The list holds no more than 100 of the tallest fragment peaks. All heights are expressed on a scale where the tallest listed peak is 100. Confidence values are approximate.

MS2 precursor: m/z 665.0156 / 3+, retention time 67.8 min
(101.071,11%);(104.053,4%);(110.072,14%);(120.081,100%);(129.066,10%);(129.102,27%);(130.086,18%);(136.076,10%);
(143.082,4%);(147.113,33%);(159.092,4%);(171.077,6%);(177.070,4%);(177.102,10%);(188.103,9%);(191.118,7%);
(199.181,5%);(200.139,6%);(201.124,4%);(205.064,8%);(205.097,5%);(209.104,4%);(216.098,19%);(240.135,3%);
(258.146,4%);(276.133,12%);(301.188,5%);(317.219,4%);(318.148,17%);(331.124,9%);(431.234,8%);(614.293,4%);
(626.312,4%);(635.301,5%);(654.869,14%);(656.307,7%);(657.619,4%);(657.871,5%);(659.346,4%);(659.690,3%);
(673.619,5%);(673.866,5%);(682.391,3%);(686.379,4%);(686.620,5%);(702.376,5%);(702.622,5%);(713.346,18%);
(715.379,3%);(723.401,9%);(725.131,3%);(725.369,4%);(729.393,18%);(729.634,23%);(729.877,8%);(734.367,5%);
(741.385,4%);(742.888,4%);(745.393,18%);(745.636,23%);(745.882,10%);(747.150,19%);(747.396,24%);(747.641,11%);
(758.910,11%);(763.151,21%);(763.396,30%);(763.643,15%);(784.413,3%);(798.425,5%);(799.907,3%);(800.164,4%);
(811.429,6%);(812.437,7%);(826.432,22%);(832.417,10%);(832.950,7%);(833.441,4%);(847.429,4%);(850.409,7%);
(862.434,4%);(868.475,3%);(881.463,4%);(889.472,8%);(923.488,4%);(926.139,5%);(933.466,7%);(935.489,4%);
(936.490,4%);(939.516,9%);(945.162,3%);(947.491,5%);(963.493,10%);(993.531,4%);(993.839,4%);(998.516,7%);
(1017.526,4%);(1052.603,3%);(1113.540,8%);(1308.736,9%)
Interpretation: NTNFAHPAVRYLLYGEK (90%)
PTMs: none | Elemental formula: C92H137N25O25 | Calculated monoisotopic mass: 1992.0217 Da | Explained intensity: 31% | Order not fixed by the main ion series: N1-T2, N3-F4, P7-E16
Identified fragments: 147.113: y1; 1308.736: y11; 654.869: y11++; 723.401: y12++; 758.910: y13++; 889.472: y15++; 216.098: b2; 129.102: y1-H2O; 130.086: y1-NH3; 258.146: y2-H2O; 188.103: a2; 659.346: precursor-NH3+++; 110.072: imm(H); 120.081: imm(F); 136.076: imm(Y)

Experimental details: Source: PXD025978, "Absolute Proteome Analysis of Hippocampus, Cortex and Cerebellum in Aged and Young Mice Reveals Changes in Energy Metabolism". The biological source of the sample is Mus musculus. Recorded for this sample: strain: C57BL/10J; extract: SDS lysate, MED FASP LysC and trypsin digest. The enzyme used for digestion was trypsin. Fragmentation by HCD; spectra measured on Q Exactive HF.